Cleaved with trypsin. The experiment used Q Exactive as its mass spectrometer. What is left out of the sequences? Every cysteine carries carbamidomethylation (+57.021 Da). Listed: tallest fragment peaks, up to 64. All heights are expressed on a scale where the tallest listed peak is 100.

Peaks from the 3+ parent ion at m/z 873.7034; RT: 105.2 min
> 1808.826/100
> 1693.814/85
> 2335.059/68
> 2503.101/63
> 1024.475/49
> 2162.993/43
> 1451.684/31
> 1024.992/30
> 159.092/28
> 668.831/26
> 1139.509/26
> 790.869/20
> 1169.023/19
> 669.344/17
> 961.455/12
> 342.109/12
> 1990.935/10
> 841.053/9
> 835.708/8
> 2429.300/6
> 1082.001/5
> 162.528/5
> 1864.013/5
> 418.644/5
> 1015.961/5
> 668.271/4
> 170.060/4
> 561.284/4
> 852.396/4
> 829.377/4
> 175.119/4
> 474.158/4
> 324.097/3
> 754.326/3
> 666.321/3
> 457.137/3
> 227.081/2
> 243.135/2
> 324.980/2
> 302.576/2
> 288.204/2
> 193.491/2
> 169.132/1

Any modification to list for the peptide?
Yes. What should be reported: phosphorylation on S6.

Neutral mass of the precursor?
2618.088 Da = 3 × (m/z − 1.00728).

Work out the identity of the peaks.
| m/z | ion |
|---|---|
| 175.119 | y1 +R |
| 666.321 | y6 |
| 852.396 | y8 +GE |
| 561.284 | y10 2+ +IR |
| 668.831 | y12 2+ +SQ |
| 1451.684 | y13 +D |
| 790.869 | y14 2+ +E |
| 1693.814 | y15 +L |
| 1808.826 | y16 +D |
| 961.455 | y17 2+ +L |
| 754.326 | y20 3+ +DGS(+79.97) |
| 474.158 | b4 |
| 1990.935 | y18-H3PO4 |
| 1024.475 | y19-H3PO4 2+ |
| 2162.993 | y20-H3PO4 |
| 1082.001 | y20-H3PO4 2+ |
| 1139.509 | y21-H3PO4 2+ |
| 2335.059 | y22-H3PO4 |
| 841.053 | p-H3PO4 3+ |
| 243.135 | int LE |
| 159.092 | Imm-W |

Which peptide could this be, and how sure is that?
WGDDGS(+79.97)LDLEDSQIRGEAGAYER
Match confidence: very strong, 99%